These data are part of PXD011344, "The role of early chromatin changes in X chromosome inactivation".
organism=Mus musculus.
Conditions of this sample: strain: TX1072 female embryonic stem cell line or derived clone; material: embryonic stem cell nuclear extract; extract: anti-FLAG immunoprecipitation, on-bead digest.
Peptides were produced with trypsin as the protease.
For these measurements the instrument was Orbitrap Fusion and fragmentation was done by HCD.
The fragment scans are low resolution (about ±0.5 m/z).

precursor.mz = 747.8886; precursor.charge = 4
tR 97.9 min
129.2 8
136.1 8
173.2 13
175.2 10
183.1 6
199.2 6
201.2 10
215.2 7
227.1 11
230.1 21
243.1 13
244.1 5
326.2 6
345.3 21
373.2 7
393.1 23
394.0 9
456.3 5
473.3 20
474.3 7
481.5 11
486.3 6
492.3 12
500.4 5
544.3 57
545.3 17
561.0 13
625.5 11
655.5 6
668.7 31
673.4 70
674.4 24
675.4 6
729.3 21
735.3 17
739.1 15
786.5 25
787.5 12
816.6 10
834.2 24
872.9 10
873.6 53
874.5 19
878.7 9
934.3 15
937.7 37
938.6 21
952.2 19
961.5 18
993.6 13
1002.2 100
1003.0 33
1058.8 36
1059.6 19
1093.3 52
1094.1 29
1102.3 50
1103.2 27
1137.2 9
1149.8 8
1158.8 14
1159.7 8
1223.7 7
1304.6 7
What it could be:
1) KKQDFDENDILRELEELSLEAQGIR | 99%
Modified residues: none; Theoretical neutral mass: 2987.5200 Da; Error: +1.8 ppm; Explained intensity: 62%; Backbone bonds with an ion: 15 of 24; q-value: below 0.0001; Protein match: Eukaryotic translation initiation factor 5B (Eif5b, Q05D44); Species: Mus musculus; Precursor neutral mass: 2987.525 Da
Fragment ions: 129.2 -> b2++ | 173.2 -> y3++ | 175.2 -> y1 | 345.3 -> y3 | 456.3 -> y4-NH3 | 473.3 -> y4 | 474.3 -> y4 M+1 | 500.4 -> b4 | 544.3 -> y5 | 545.3 -> y5 M+1 | 561.0 -> b9++ | 625.5 -> b15+++ | 655.5 -> y6-H2O | 668.7 -> b16+++ | 673.4 -> y6 | 674.4 -> y6 M+1 | 786.5 -> y7 | 787.5 -> y7 M+1 | 816.6 -> b13++ | 872.9 -> b14++ | 873.6 -> y8 | 874.5 -> y8 M+1 | 878.7 -> y15++ | 937.7 -> b15++ | 1002.2 -> b16++ | 1058.8 -> b17++ | 1093.3 -> b18-H2O++ | 1102.3 -> b18++ | 1149.8 -> b19-H2O++ | 1158.8 -> b19++